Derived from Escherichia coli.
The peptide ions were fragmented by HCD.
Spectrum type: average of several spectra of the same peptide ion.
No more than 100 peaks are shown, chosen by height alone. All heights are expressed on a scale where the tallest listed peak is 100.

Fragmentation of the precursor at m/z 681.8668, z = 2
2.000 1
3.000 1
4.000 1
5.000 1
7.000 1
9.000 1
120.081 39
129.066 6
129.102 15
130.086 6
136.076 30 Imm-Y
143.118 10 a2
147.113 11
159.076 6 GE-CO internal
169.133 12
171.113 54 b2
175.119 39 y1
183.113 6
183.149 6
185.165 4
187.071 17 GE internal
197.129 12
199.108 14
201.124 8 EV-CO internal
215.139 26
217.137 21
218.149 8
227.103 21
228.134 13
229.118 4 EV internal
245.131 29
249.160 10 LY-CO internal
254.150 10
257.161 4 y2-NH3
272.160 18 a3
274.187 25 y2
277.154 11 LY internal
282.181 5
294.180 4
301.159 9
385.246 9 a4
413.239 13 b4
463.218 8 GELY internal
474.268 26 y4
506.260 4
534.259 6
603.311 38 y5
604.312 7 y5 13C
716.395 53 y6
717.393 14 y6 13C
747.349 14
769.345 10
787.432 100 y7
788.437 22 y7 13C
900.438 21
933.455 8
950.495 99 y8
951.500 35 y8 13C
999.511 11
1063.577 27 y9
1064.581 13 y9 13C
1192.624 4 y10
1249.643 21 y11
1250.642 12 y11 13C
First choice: IGELYAIEAEVR (99%)
Mods: none; Elemental formula: C61H99N15O20; Monoisotopic mass: 1361.7191 Da; Explained intensity: 68%